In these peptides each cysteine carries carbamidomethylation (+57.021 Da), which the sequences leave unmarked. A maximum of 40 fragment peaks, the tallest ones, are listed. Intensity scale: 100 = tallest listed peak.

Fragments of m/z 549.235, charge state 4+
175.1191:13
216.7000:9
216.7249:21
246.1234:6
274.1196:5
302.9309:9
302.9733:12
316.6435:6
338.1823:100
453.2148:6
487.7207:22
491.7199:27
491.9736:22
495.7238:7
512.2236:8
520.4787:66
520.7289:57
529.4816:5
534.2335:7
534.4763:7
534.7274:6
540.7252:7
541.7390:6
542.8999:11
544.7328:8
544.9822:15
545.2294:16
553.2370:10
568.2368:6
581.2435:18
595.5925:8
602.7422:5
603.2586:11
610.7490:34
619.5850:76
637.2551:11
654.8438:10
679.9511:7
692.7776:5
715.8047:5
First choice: DDRSWSSRDDYSRDDYR (99%)
Modified residues: none; Formula: C89H128N30O36; Theoretical neutral mass: 2192.9108 Da; Share of listed intensity explained: 80%; Bonds covered: 11 of 16; Protein match: Eukaryotic translation initiation factor 4B (EIF4B, P23588); Location: 306-322; Species: Homo sapiens; Neutral mass: 2192.911 Da; Order not fixed by the main ion series: S4-W5, S6-R8, Y11-R13
Fragment assignments:
y1: 175.1191
int SW-CO: 246.1234
int SW: 274.1196
y2: 338.1823
y3: 453.2148
y7++: 487.7207
y15++++: 491.7199
y15++++ M+1: 491.9736
b8++: 495.7238
y12+++: 512.2236
y16++++: 520.4787
y16++++ M+1: 520.7289
b13+++: 542.8999
precursor-H2O++++: 544.7328
precursor-NH3++++: 544.9822
y8++: 545.2294
b9++: 553.2370
y4: 568.2368
b14+++: 581.2435
y9++: 602.7422
y14+++: 603.2586
b10++: 610.7490
b15+++: 619.5850
y11-NH3++: 715.8047

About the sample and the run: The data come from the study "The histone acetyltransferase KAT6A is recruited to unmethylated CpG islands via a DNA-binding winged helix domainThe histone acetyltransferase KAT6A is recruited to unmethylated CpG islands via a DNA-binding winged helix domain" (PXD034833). Sample from Homo sapiens. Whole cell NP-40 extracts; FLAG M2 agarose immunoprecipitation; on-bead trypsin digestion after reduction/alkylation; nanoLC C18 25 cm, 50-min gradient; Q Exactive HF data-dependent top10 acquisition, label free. Conditions of this sample: strain: HEK293; material: cells; extract: FLAG immunoprecipitation. The proteins had been digested by trypsin. Instrument and fragmentation method: Q Exactive HF, HCD.